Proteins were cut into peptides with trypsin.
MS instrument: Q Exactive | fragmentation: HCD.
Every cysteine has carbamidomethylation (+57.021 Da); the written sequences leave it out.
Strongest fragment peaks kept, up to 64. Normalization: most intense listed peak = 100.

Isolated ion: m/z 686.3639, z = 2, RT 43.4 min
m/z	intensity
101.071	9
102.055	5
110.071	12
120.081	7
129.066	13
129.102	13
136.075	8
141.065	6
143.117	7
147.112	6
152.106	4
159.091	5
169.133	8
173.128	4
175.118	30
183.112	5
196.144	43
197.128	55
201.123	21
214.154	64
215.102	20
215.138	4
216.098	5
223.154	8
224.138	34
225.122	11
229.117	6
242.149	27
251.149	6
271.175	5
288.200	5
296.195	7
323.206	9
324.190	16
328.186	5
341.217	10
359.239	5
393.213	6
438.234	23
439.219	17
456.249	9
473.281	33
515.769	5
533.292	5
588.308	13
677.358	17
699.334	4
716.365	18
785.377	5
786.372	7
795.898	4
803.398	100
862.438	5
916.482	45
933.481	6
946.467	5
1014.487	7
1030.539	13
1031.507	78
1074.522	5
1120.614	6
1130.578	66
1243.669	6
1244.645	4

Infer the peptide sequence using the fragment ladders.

Precursor at m/z 686.3639 and 2+, hence neutral mass 1370.713 Da.

y ladder, read from the C-terminal end, beginning with water plus a proton (19.018):
y1 175.118: +156.100 = R
y2 288.200: +113.082 = L/I
y3 359.239: +71.039 = A
y4 473.281: +114.042 = N
y5 588.308: +115.027 = D
y6 716.365: +128.057 = Q
y7 803.398: +87.033 = S
y8 916.482: +113.084 = L/I
y9 1031.507: +115.025 = D
y10 1130.578: +99.071 = V
y11 1243.669: +113.091 = L/I
From the end of the y ladder to the whole peptide (MH+): 128.05 = Q

b ladder (N-terminus first), start = proton (1.007):
b2 242.149: +241.142 = possibly L/I + Q
b3 341.217: +99.068 = V

Result: QLVDISQDNALR, 1370.715 Da (calculated). The mass differences alone cannot distinguish L from I.

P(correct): 0.99
Identified fragments: y7 at 803.398; y9 at 1031.507; y10 at 1130.578; a2 at 214.154; y8 at 916.482; b2-H2O at 224.138; y4 at 473.281; y1 at 175.118; b2 at 242.149; b4-H2O at 438.234; internal-IS at 201.123; internal-VD at 215.102; y6 at 716.365; precursor-H2O++ at 677.358; b4-NH3 at 439.219; b3-NH3 at 324.190; y5 at 588.308; b2-NH3 at 225.122; b3 at 341.217; b3-H2O at 323.206; a1 at 101.071; y7-NH3 at 786.372; y9-NH3 at 1014.487; y11 at 1243.669; internal-DI at 229.117; y3 at 359.239; y2-NH3 at 271.175; internal-SQ at 216.098; internal-LVD at 328.186; internal-IS-H2O at 183.112; y2 at 288.200; internal-IS-CO at 173.128; y6-NH3 at 699.334